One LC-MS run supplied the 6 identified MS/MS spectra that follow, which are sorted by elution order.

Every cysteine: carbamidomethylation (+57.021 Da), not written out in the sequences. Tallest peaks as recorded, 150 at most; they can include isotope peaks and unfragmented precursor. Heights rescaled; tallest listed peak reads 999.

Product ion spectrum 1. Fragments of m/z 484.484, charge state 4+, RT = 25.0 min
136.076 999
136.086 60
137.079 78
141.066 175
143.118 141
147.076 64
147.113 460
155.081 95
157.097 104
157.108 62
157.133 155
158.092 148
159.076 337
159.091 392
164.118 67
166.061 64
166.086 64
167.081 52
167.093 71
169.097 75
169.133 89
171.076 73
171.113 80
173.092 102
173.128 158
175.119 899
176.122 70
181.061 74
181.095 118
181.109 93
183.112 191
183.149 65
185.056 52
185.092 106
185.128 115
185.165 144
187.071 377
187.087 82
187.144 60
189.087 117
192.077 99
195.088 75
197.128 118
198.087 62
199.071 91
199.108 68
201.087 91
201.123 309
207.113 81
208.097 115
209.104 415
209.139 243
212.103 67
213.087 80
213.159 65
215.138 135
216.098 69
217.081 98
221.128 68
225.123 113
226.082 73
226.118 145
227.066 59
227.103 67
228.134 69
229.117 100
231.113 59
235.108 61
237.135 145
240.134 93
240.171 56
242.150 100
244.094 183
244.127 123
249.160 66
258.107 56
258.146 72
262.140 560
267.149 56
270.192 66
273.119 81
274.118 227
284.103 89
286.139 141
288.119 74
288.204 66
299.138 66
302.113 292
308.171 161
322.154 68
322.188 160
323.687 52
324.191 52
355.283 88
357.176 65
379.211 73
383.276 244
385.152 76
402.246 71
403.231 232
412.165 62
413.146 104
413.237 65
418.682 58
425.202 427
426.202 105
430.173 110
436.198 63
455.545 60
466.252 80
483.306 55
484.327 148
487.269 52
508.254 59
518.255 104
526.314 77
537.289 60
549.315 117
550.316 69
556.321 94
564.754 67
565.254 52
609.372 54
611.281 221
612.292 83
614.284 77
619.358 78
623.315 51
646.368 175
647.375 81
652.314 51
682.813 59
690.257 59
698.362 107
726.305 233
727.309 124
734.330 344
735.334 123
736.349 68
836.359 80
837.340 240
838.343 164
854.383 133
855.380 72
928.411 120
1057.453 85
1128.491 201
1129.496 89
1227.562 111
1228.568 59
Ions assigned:
b2-H2O+: 141.066
y1-H2O+: 157.108
y1-NH3+: 158.092
b2+: 159.076
y1+: 175.119
y1+ isotope: 176.122
y2-NH3+: 273.119
b3+: 288.119
y3+: 403.231
y7++: 436.198
y12+++: 455.545
y4+: 518.255
y10++: 564.754
y10++ isotope: 565.254
y11++: 614.284
y12++: 682.813
y6+: 734.330
y6+ isotope: 735.334
y8+: 928.411
y9+: 1057.453
y10+: 1128.491
y10+ isotope: 1129.496
y11+: 1227.562
y11+ isotope: 1228.568
Leading candidate: TGEVIAHVAEGHSEDIDR (99%)
Chemical formula: C80H127N25O31
Theoretical neutral mass: 1933.9130 Da
Matched intensity: 19%
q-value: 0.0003
Neutral mass: 1933.907 Da

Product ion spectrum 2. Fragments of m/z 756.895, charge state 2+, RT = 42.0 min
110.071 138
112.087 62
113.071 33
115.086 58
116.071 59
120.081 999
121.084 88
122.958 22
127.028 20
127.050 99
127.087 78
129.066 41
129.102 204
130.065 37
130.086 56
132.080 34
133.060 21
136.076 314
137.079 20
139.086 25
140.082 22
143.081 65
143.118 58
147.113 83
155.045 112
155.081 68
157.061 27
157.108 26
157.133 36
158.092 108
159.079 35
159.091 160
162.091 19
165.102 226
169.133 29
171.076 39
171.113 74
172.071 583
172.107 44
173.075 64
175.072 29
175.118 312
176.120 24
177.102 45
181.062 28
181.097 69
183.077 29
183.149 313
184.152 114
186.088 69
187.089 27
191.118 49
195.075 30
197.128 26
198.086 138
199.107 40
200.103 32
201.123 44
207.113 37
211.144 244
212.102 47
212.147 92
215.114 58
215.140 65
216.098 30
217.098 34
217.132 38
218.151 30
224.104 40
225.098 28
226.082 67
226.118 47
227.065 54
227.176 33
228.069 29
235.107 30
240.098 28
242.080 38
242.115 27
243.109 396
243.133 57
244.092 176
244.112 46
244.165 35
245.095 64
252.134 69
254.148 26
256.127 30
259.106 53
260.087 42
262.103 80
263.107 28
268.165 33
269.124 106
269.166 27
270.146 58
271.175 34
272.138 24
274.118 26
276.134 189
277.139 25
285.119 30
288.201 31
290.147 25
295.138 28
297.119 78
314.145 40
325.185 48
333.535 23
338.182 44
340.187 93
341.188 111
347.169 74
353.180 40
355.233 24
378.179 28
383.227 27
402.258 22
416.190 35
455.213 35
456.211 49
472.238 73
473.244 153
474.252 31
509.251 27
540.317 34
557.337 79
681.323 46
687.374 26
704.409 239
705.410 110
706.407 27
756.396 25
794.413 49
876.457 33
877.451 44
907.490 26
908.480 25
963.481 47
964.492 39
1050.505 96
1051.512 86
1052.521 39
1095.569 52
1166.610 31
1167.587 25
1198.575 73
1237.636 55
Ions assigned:
Imm-R-NH3: 112.087
Imm-F: 120.081
Imm-F isotope: 121.084
Imm-Y: 136.076
Imm-Y isotope: 137.079
y1-H2O+: 157.108
y1-NH3+: 158.092
y1+: 175.118
y1+ isotope: 176.120
int. TGG-H2O: 198.086
y2-NH3+: 215.114
int. TGG: 216.098
b2-NH3+: 259.106
b2+: 276.134
b2+ isotope: 277.139
b3+: 347.169
y3-NH3+: 378.179
y5+: 509.251
y7+: 681.323
y8+: 794.413
y9+: 907.490
y11+: 1095.569
y12+: 1166.610
y13+: 1237.636
Leading candidate: FQAASTILATGGYGR (90%)
Chemical formula: C67H105N19O21
Theoretical neutral mass: 1511.7732 Da
Matched intensity: 26%
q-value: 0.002
Neutral mass: 1511.775 Da
Probably co-isolated: GNAAFSSGDFPTAIR/2 at m/z 755.87, with b2+ 172.071, b3+ 243.109, y2+ 288.201, b4+ 314.145, y5+ 557.337, y6+ 704.409, y8+ 876.457, y9+ 963.481

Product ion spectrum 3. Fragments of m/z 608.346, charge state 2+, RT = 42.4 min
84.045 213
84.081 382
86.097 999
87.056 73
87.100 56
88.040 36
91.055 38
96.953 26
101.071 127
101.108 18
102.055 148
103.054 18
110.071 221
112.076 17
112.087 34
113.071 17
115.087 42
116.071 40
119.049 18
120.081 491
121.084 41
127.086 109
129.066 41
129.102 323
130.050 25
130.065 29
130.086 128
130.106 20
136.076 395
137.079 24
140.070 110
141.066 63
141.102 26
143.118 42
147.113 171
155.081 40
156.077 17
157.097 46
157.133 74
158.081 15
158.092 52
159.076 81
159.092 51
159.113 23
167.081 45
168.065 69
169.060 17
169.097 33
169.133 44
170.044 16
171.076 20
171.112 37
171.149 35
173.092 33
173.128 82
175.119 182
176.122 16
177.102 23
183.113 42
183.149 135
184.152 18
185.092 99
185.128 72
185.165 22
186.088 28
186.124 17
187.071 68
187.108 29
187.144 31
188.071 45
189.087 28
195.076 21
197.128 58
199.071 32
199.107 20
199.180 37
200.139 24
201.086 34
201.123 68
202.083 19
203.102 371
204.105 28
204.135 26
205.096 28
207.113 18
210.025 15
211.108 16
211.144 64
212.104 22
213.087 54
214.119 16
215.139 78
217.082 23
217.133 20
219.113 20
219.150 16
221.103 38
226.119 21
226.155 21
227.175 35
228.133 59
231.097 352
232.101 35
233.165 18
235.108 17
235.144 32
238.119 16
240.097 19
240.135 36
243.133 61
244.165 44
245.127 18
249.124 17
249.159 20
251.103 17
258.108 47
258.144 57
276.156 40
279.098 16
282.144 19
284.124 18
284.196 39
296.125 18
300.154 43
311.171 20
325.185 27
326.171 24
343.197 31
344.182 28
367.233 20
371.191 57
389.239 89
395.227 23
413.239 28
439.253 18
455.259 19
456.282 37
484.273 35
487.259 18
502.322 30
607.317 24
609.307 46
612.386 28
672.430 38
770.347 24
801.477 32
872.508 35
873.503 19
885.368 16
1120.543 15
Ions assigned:
Imm-E-H2O: 84.045
Imm-K-NH3: 84.081
Imm-L/I: 86.097
Imm-L/I isotope: 87.100
Imm-K: 101.108
Imm-E: 102.055
y1-H2O+: 129.102
y1-NH3+: 130.086
y1+: 147.113
a2+: 203.102
a2+ isotope: 204.105
b2-H2O+: 213.087
b2+: 231.097
b2+ isotope: 232.101
int. AEG-H2O: 240.097
int. AEG: 258.108
y2-H2O+: 258.144
y2+: 276.156
int. EGL-H2O: 282.144
int. GLI: 284.196
int. EGL: 300.154
b3-H2O+: 326.171
b3+: 344.182
int. LAEG: 371.191
y3+: 389.239
int. EGLI: 413.239
y4+: 502.322
y6+: 672.430
y7+: 801.477
y8+: 872.508
Leading candidate: TELAEGLILEK (99%)
Chemical formula: C54H94N12O19
Theoretical neutral mass: 1214.6758 Da
Matched intensity: 42%
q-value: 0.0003
Neutral mass: 1214.677 Da

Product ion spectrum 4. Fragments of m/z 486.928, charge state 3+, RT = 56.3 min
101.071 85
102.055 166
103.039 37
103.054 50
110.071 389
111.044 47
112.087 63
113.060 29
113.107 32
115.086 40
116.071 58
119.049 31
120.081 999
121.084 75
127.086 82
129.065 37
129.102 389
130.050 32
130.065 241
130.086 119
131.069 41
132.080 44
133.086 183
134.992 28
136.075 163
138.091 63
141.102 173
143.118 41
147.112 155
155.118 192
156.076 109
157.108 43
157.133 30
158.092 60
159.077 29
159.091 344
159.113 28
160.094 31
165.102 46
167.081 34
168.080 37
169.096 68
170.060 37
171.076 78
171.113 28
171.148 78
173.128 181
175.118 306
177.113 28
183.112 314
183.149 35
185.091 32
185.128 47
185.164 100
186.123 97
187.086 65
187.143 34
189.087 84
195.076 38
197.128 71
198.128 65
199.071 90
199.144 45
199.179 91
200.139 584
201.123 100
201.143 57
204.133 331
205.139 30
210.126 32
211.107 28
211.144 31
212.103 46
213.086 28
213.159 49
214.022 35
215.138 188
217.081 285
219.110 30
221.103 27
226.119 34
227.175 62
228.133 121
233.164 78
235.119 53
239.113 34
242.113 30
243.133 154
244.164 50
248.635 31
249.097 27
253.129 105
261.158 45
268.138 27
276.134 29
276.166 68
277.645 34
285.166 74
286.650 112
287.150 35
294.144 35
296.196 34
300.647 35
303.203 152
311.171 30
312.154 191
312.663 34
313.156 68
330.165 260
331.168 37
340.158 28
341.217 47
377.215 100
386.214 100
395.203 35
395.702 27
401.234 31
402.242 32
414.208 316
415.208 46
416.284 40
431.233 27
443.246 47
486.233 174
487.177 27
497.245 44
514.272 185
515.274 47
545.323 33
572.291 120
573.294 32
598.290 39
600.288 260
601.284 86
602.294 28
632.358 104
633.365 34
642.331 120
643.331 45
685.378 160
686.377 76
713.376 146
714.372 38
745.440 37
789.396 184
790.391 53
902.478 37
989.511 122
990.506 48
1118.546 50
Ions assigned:
Imm-Q: 101.071
Imm-E: 102.055
Imm-H: 110.071
Imm-R-NH3: 112.087
Imm-F: 120.081
Imm-F isotope: 121.084
y1-H2O+: 157.108
y1-NH3+: 158.092
y1+: 175.118
a2+: 200.139
a2+ isotope: 201.143
b2-H2O+: 210.126
b2-NH3+: 211.107
b2+: 228.133
y4-H2O++: 248.635
y2+: 276.166
int. IES-H2O: 312.154
y5-H2O++: 312.663
int. IES-H2O isotope: 313.156
int. IES: 330.165
int. IES isotope: 331.168
int. HTT: 340.158
b3+: 341.217
y3+: 377.215
y6++: 395.203
y6++ isotope: 395.702
int. LIES: 443.246
y4-NH3+: 497.245
y4+: 514.272
y4+ isotope: 515.274
y5+: 642.331
y5+ isotope: 643.331
y6+: 789.396
y7+: 902.478
y8+: 989.511
y8+ isotope: 990.506
y9+: 1118.546
Leading candidate: NLIESLFQHTTR (99%)
Chemical formula: C64H103N19O20
Theoretical neutral mass: 1457.7627 Da
Matched intensity: 35%
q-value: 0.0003
Neutral mass: 1457.762 Da
Probably co-isolated: RQEWLLSELVGK/3 at m/z 486.61, with y1+ 147.112, y2+ 204.133, b2+ 285.166, y3+ 303.203, b3+ 414.208, y4+ 416.284, y5+ 545.323, b4+ 600.288, y6+ 632.358, b5+ 713.376, y7+ 745.440

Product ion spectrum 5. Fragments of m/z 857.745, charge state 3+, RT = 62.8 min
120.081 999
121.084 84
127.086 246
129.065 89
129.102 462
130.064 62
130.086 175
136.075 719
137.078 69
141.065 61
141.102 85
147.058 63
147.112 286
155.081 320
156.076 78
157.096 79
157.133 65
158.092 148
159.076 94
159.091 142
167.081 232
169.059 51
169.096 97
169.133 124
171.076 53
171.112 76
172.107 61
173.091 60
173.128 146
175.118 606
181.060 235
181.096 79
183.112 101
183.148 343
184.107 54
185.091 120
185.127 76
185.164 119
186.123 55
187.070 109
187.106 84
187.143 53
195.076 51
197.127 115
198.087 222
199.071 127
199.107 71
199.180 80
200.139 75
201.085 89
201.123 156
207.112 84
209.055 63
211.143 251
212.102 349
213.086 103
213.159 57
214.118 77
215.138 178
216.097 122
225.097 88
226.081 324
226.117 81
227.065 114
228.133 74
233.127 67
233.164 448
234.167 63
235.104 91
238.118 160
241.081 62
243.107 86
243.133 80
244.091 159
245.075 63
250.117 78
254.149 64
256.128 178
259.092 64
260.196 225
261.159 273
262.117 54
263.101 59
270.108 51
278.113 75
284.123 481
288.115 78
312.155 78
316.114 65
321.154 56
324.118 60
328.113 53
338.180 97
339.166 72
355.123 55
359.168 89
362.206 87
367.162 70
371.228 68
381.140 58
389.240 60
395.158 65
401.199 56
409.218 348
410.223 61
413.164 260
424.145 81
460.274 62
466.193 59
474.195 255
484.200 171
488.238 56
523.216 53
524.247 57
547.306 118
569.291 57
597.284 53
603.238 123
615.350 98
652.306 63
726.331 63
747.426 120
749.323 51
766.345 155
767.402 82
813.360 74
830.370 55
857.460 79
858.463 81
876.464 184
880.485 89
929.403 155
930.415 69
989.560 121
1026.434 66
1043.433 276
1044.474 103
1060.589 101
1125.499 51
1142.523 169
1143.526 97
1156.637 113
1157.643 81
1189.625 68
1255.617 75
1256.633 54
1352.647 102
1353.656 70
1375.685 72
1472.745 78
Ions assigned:
Imm-F: 120.081
Imm-F isotope: 121.084
Imm-Y: 136.075
Imm-Y isotope: 137.078
y1-NH3+: 158.092
y1+: 175.118
a2+: 233.164
a2+ isotope: 234.167
int. PSA-H2O: 238.118
int. PSA: 256.128
b2+: 261.159
y2-NH3+: 321.154
y2+: 338.180
int. PNF: 359.168
b3+: 362.206
y3+: 409.218
y3+ isotope: 410.223
int. PNFD: 474.195
y4+: 524.247
int. PNFDE: 603.238
y5+: 652.306
y6-NH3+: 749.323
y6+: 766.345
y7+: 929.403
y7+ isotope: 930.415
y8-NH3+: 1026.434
y9-NH3+: 1125.499
y9+: 1142.523
y9+ isotope: 1143.526
y11+: 1352.647
y11+ isotope: 1353.656
Leading candidate: FITPSAPNFDEPLVNYNQDAYR (90%)
Chemical formula: C117H167N29O37
Theoretical neutral mass: 2570.2078 Da
Matched intensity: 31%
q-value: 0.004
Neutral mass: 2570.213 Da
Probably co-isolated: QDPGEEAIESLSAELK/2 at m/z 858.42, with y1+ 147.112, b2+ 244.091, y2+ 260.196, y3+ 389.240, y4+ 460.274, y5+ 547.306, y7+ 747.426, y8+ 876.464, y10+ 1060.589, y11+ 1189.625, y13+ 1375.685, y14+ 1472.745

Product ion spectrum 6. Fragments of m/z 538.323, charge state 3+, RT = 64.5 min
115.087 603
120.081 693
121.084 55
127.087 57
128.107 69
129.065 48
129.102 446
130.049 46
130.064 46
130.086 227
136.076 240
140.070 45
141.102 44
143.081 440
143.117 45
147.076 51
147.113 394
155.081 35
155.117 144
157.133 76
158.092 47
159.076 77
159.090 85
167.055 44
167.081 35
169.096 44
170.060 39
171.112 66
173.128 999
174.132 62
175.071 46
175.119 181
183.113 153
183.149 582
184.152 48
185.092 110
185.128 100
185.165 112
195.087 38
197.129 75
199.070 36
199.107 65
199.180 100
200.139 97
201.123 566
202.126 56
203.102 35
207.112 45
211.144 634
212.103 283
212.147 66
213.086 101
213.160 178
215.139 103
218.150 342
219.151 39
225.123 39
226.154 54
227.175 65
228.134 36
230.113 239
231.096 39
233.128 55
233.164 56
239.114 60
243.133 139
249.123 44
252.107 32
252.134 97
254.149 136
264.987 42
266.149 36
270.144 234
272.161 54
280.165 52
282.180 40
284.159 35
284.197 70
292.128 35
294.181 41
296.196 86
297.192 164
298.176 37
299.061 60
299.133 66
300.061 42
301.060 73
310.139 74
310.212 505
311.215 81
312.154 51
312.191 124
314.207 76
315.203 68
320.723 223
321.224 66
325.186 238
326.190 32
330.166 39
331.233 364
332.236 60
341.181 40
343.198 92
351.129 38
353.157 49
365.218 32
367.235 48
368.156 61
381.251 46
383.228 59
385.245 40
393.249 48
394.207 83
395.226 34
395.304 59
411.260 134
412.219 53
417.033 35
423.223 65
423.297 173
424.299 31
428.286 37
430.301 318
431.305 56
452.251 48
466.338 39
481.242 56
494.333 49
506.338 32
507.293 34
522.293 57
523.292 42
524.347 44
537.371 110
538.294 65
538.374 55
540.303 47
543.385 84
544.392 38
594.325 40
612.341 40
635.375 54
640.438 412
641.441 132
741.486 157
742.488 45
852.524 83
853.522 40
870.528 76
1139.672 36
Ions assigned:
a2+: 115.087
y1-H2O+: 129.102
y1-NH3+: 130.086
b2+: 143.081
y1+: 147.113
y2-H2O+: 200.139
y2-NH3+: 201.123
y2-NH3+ isotope: 202.126
b3-H2O+: 212.103
y2+: 218.150
y2+ isotope: 219.151
b3+: 230.113
int. ASI-H2O: 254.149
int. ASI: 272.161
int. VLA: 284.197
int. TPI-H2O: 294.181
int. PIV: 310.212
int. PIV isotope: 311.215
int. SLE-H2O: 312.154
int. TPI: 312.191
y3-NH3+: 314.207
a4+: 315.203
y6++: 320.723
y6++ isotope: 321.224
b4-H2O+: 325.186
b4-H2O+ isotope: 326.190
int. SLE: 330.166
y3+: 331.233
y3+ isotope: 332.236
b4+: 343.198
int. ASIL: 385.245
int. TPIV: 411.260
int. PIVL: 423.297
int. PIVL isotope: 424.299
y4+: 430.301
y4+ isotope: 431.305
int. PIVLA: 494.333
y5+: 543.385
y5+ isotope: 544.392
y6+: 640.438
y6+ isotope: 641.441
y7+: 741.486
y7+ isotope: 742.488
y8-H2O+: 852.524
y8-H2O+ isotope: 853.522
y8+: 870.528
y11-H2O+: 1139.672
Leading candidate: AASILSSLETPIVLAK (99%)
Chemical formula: C73H129N17O23
Theoretical neutral mass: 1611.9447 Da
Matched intensity: 46%
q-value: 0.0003
Neutral mass: 1611.947 Da

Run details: Protease used: trypsin. For these spectra the fragmentation method was HCD.